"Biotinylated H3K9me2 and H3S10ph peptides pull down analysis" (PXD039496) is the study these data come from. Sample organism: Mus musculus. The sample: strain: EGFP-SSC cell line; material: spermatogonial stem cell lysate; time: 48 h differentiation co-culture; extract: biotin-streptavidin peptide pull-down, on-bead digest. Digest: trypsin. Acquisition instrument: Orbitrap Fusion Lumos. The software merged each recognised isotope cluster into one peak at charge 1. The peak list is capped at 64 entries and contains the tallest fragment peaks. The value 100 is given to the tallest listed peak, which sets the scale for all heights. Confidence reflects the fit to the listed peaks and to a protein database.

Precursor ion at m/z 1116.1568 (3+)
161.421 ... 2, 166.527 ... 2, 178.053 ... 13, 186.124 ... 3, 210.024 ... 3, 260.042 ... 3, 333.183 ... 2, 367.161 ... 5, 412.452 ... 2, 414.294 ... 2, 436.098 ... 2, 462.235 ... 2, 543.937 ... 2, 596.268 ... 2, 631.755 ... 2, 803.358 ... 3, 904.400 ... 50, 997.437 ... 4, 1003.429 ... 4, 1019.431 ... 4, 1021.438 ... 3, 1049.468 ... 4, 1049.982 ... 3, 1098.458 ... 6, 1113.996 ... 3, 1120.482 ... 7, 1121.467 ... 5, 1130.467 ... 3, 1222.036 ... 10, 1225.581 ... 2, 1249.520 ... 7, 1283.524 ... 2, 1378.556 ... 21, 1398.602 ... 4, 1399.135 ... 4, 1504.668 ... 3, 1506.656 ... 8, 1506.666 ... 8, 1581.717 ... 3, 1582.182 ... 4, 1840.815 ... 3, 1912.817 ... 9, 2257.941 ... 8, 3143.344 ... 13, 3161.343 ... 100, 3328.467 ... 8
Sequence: GKPGPDTQSEDIEEEEVKEETDPSEEESAR - probable
Theoretical neutral mass: 3345.4492 Da
Mass error: -0.2 ppm
Intensity explained: 70%
Precursor neutral mass: 3345.449 Da
Order not shown by the fragments: G1-K2, P3-Q8, S9-I12, P23-E26, S28-R30
Identified fragments:
y3+	333.18
y4+	462.24
y8+	904.40
y9+	1019.43
y10+	1120.48
y11+	1249.52
y12+	1378.56
y13+	1506.66
y14++	803.36
y22++	1283.52
y28+	3161.34
b2+	186.12
b12+	1225.58
b17+	1840.82
b19++	1049.47
b20++	1114.00
b22++	1222.04
y28-H2O+	3143.34
PGPD internal	367.16
PGPDTQ internal	596.27